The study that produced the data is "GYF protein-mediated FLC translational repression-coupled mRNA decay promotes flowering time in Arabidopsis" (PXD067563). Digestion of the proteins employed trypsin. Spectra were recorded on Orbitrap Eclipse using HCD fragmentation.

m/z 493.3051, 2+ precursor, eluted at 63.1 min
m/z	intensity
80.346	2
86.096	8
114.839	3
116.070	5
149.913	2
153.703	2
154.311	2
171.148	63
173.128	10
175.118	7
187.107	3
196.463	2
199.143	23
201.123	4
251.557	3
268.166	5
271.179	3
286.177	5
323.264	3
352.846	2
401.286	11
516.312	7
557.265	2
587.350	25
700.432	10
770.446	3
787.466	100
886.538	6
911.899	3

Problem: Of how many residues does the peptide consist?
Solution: The peptide has 9 residues.

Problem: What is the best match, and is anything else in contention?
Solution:
1. VVSIADLIR - 90%
2. VVSIADILR - 5%
The sequence fits with Ile and with Leu.

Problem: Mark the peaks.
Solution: 86.096: Imm-L/I | 171.148: a2 | 173.128: internal SI-CO | 175.118: y1 | 187.107: internal VS | 199.143: b2 | 201.123: internal SI | 268.166: b3-H2O | 271.179: y2-NH3 | 286.177: b3 | 401.286: y3 | 516.312: y4 | 587.350: y5 | 700.432: y6 | 770.446: y7-NH3 | 787.466: y7 | 886.538: y8

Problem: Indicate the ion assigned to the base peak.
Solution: Assignment for m/z 787.466: y7, i.e. the last 7 residues (SIADLIR), charge 1+.

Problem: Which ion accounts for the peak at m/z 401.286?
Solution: What appears at m/z 401.286 is y3, namely the last 3 residues (LIR), charge 1+.

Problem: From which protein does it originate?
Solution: Bifunctional riboflavin biosynthesis protein RIBA 1, chloroplastic (RIBA1, P47924), residues 316 to 324; it is shared, with other genes numbering 5.